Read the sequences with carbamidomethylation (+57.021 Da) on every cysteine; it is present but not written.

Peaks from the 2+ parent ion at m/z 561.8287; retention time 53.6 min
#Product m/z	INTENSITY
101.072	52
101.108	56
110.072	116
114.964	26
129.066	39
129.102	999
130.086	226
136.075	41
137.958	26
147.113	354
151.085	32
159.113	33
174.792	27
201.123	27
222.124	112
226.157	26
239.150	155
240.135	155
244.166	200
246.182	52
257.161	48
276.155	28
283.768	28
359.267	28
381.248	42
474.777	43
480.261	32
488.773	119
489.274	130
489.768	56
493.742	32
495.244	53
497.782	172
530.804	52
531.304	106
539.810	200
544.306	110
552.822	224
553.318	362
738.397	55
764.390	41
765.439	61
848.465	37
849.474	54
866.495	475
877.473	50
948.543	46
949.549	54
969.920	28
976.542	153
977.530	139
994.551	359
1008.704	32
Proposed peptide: KQTALAELVK, carrying a sodium ion in place of a proton (+21.982 Da) at an undetermined site
ID confidence: good
Protein match: Albumin (Alb, P07724); Position in protein: 549-558; Organism: Mus musculus
Peak assignments: y1 at 147.113, y2 at 246.182, y3 at 359.267, y7 at 765.439, y8 at 866.495, y9 at 994.551, y9(2+) at 497.782, b2 at 257.161, b7 at 764.390, b8 at 877.473, b9 at 976.542, b9(2+) at 488.773, y1-H2O at 129.102, y1-NH3 at 130.086, y8-NH3 at 849.474, y9-NH3 at 977.530, b2-H2O at 239.150, b2-NH3 at 240.135, b9-NH3(2+) at 480.261, a1 at 101.108, a9 at 948.543, prec-H2O(2+) at 552.822, prec-NH3(2+) at 553.318, imm Q at 101.072, b9(2+) 13C at 489.274, a9 13C at 949.549

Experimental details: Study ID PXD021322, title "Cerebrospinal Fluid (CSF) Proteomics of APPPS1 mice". Biological source: Mus musculus. The proteins underwent trypsin digestion. Note that the data were acquired on Q Exactive with HCD fragmentation.